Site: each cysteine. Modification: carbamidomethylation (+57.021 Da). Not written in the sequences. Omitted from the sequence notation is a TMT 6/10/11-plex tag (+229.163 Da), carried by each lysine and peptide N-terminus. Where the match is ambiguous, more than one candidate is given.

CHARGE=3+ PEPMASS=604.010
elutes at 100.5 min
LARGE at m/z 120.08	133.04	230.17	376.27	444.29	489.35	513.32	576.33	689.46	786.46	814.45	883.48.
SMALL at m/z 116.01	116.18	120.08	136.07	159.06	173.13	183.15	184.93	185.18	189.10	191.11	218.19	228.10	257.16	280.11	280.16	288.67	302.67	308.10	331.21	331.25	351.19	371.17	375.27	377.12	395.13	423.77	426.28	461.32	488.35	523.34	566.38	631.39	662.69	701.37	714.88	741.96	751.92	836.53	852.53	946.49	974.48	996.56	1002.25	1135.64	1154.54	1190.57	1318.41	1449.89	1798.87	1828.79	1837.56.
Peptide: TLCPLCFSILK
Probability: 0.99
Elemental formula: C77[13C]8H142N16[15N]2O20S2
Theoretical neutral mass: 1809.0298 Da
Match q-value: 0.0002
Protein: Activity-dependent neuroprotector homeobox protein (Adnp, Q9Z103)
Taxon: Mus musculus
Interpreted peaks: 376.27 (y1), 489.35 (y2), 689.46 (y4), 836.53 (y5), 996.56 (y6), 331.21 (b1), 444.29 (b2), 701.37 (b4), 814.45 (b5), 974.48 (b6), 426.28 (b2-H2O), 1190.57 (b8-H2O), 576.33 (a3), 786.46 (a5), 946.49 (a6), 280.11 (int CF-CO), 308.10 (int CF), 371.17 (int LCP), 377.12 (int CFS-H2O), 395.13 (int CFS), 120.08 (imm F), 133.04 (imm C(cam)), 230.17 (intact tag)

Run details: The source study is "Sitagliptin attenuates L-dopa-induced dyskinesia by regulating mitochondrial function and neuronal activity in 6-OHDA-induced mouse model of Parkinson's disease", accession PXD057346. Species sampled: Mus musculus. Sample details: run type: fraction series; material: striatum; mixed conditions: vehicle + L-dopa and sitagliptin + L-dopa; fraction: fraction 11. Proteolytic enzyme: trypsin. Spectra were recorded on Orbitrap Exploris 240 using HCD fragmentation.